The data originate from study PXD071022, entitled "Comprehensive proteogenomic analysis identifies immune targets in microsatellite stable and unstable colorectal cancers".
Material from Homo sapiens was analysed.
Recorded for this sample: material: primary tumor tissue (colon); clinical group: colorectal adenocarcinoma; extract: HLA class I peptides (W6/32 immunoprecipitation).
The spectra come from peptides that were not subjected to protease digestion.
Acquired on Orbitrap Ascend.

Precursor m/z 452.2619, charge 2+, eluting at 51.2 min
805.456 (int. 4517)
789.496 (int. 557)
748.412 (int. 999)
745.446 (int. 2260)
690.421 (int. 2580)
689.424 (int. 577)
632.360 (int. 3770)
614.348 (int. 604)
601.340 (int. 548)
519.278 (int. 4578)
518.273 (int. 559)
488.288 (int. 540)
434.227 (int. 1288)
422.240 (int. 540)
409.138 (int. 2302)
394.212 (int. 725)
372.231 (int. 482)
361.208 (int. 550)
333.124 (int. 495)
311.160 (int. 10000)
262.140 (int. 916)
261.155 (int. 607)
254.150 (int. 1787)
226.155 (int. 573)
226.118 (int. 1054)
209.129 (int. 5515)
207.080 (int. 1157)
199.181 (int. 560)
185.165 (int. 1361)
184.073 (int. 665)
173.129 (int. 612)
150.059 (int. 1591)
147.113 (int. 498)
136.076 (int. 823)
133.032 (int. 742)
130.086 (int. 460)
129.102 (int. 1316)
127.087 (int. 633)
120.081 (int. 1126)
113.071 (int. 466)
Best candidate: GTLLGTVDK
Est. probability: 0.95
Alternatives: n/a
PTMs: none
Chemical formula: C39H70N10O14
Calculated mass: 902.5073 Da
Precursor mass error: +2.2 ppm
Bonds covered: 6 of 8
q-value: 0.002
Organism: Homo sapiens
Residues the ladder does not order: G1-T2, G5-T6
Explained peaks:
519.278	y5+
632.360	y6+
745.446	y7+
254.150	b3-H2O+
129.102	y1-H2O+
262.140	y2+
614.348	y6-H2O+
361.208	y3+
147.113	y1+
130.086	y1-NH3+